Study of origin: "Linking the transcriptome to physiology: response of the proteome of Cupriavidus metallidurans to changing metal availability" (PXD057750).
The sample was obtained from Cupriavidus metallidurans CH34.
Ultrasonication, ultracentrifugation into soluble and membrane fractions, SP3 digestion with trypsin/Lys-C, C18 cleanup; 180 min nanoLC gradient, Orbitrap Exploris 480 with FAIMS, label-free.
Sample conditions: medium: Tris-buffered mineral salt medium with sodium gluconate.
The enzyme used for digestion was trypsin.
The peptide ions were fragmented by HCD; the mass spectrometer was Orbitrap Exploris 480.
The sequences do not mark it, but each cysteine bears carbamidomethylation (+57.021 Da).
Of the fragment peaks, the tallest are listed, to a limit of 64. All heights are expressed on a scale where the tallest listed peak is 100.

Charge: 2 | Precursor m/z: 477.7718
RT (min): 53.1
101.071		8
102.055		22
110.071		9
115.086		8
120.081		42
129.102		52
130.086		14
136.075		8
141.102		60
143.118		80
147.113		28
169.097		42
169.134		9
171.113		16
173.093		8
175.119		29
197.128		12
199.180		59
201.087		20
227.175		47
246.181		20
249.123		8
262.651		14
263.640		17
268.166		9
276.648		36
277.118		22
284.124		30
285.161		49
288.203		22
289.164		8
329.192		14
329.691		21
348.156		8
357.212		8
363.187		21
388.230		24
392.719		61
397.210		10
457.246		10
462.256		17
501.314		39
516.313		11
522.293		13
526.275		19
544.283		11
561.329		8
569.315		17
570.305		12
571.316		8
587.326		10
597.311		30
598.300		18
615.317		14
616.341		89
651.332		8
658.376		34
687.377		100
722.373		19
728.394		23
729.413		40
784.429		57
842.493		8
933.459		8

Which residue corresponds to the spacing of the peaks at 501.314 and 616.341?
They sit 115.027 apart, and that matches aspartate (D) (residue mass 115.027).

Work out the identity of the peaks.
143.118 [a2], 171.113 [b2], 175.119 [y1], 268.166 [b3], 284.124 [internal PAD], 289.164 [y2], 388.230 [y3], 392.719 [y7++], 397.210 [internal LPAD], 501.314 [y4], 616.341 [y5], 687.377 [y6], 784.429 [y7]

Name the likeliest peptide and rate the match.
GLPADIVNR (0.99)

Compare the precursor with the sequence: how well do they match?
The calculated m/z is 477.7720, so the error is -0.4 ppm.

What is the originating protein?
Extra-cytoplasmic Solute Receptor protein (bug, Q1LQ67), residues 261 to 269.